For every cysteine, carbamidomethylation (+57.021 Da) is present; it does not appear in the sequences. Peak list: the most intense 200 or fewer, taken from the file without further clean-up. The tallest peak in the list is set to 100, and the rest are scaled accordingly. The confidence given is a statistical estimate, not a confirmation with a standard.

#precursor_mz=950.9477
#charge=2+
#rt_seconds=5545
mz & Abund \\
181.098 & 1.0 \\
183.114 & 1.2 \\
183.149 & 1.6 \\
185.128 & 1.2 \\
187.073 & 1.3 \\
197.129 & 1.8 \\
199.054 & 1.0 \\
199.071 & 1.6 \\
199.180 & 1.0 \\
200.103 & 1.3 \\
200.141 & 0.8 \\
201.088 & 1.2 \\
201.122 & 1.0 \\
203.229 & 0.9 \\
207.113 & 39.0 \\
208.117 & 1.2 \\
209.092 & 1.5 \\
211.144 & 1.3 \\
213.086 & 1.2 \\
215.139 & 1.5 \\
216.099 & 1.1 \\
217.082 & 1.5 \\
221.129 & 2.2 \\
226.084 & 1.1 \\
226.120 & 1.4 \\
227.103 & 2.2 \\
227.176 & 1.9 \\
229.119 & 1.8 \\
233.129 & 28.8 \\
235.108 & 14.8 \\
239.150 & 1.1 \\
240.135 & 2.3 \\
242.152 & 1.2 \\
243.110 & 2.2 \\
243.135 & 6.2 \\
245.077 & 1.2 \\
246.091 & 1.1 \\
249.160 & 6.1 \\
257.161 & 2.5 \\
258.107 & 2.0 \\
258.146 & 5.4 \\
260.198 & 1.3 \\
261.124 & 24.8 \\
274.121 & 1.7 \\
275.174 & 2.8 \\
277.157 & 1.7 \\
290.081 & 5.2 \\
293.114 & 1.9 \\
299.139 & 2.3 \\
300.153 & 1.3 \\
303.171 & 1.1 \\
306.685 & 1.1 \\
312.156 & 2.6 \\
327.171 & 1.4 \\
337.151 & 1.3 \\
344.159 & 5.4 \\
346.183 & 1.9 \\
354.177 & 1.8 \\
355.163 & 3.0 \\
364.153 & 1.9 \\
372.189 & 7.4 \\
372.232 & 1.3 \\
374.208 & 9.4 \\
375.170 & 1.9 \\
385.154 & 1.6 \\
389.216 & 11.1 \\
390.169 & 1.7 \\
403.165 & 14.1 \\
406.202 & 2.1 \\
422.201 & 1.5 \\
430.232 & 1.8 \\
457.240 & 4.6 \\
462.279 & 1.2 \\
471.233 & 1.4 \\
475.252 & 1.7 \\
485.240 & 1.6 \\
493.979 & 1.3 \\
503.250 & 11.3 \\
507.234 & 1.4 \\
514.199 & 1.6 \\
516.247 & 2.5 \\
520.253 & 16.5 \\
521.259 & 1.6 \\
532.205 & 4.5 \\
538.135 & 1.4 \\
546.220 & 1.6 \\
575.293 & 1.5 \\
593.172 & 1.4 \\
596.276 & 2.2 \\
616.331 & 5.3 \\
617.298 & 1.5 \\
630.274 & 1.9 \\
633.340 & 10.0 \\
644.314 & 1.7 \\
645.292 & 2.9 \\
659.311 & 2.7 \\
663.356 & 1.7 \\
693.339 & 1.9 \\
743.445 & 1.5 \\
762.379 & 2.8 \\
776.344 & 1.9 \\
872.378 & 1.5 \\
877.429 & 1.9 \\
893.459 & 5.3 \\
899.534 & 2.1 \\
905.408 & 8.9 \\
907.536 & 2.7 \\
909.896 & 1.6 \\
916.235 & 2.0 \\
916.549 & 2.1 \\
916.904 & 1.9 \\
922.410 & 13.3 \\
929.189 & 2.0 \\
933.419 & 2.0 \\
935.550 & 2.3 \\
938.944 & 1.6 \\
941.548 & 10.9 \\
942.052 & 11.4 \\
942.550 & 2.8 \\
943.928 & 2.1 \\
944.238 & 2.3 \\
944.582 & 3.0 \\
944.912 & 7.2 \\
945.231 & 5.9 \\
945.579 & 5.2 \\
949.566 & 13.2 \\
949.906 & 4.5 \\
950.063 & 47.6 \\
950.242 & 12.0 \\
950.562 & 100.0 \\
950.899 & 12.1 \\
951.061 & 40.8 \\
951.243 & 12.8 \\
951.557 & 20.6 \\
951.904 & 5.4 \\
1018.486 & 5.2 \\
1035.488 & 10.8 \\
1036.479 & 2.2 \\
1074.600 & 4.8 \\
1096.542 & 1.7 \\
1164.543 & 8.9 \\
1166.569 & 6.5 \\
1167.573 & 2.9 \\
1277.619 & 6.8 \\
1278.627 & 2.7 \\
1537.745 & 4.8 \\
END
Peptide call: AYEPYLELCEIMNQK (prob. 0.99)
Modified residues: only the fixed ones
Formula: C84H129N19O27S2
Theoretical neutral mass: 1899.8747 Da
Share of listed intensity explained: 28%
Bonds covered: 11 of 14
Specificity: one end was not made by the enzyme
Residues whose order the peaks leave open: A1-Y2, P4-Y5, Q14-K15
What each peak is: 275.174 = y2 | 389.216 = y3 | 520.253 = y4 | 633.340 = y5 | 762.379 = y6 | 922.410 = y7 | 1035.488 = y8 | 1164.543 = y9 | 1277.619 = y10 | 1537.745 = y12 | 235.108 = b2 | 364.153 = b3 | 257.161 = y2-H2O | 258.146 = y2-NH3 | 372.189 = y3-NH3 | 1018.486 = y8-NH3 | 207.113 = a2 | 374.208 = internal PYL | 385.154 = internal ELC-H2O | 390.169 = internal YEP | 403.165 = internal ELC | 503.250 = internal EPYL | 516.247 = internal LELC | 532.205 = internal ELCE | 616.331 = internal PYLEL | 208.117 = a2 M+1 | 521.259 = y4 M+1 | 1278.627 = y10 M+1

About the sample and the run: Conditions of this sample: organism: Escherichia coli prey with Bdellovibrio bacteriovorus predator; strain: B. bacteriovorus HD100 Δbd0875 on E. coli S17-1; material: empty bdelloplasts enriched by Percoll gradient; genotype: predator deletion of bd0875 (MIDAS adhesin). Protease for the digest: trypsin. Fragmentation: HCD; instrument: Q Exactive.